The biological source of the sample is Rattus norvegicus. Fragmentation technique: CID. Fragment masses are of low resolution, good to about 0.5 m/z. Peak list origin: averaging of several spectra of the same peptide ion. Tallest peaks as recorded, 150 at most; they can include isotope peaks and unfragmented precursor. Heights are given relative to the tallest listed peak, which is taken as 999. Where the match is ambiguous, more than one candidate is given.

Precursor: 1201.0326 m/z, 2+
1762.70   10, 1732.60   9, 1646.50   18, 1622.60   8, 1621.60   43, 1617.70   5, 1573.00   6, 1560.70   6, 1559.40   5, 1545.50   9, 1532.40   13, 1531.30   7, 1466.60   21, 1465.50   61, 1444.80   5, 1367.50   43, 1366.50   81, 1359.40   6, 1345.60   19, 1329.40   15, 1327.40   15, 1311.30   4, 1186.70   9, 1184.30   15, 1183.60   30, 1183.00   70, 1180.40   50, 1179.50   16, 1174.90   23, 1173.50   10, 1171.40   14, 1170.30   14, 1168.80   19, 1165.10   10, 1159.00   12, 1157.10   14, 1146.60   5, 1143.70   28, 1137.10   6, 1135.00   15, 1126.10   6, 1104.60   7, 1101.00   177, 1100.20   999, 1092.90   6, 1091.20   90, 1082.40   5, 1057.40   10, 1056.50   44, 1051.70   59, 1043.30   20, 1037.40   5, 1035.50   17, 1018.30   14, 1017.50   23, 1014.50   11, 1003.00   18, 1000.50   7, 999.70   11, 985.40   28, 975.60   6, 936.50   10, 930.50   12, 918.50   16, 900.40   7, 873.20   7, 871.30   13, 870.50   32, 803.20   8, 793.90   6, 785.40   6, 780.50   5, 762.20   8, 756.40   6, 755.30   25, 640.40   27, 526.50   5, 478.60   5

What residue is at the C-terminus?
Arginine (R)

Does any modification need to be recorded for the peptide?
No, none.

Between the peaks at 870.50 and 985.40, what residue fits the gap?
That is a gap of 114.90, so it matches aspartate (D) (residue mass 115.03).

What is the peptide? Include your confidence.
DSPPPGTQGVVYFADDDNTYSR
Reliability: near certain
Other possibilities: none found

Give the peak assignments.
640.40: y5, 755.30: y6, 756.40: y6 iso1, 870.50: y7, 985.40: y8, 1017.50: b11-H2O, 1051.70: y19++, 1056.50: y9, 1057.40: y9 iso1, 1091.20: y20-H2O++, 1100.20: y20++, 1143.70: y21++, 1180.40: b12-H2O, 1366.50: y11, 1367.50: y11 iso1, 1465.50: y12, 1466.60: y12 iso1, 1621.60: y14, 1622.60: y14 iso1

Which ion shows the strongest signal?
Identity of m/z 1100.20: y20++ - the last 20 residues (PPPGTQGVVYFADDDNTYSR), charge 2+.

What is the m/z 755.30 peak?
The peak at m/z 755.30 belongs to y6, i.e. the last 6 residues (DNTYSR), charge 1+.

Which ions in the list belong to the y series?
y5, y6, y7, y8, y9, y11, y12, y14, y19, y20 and y21.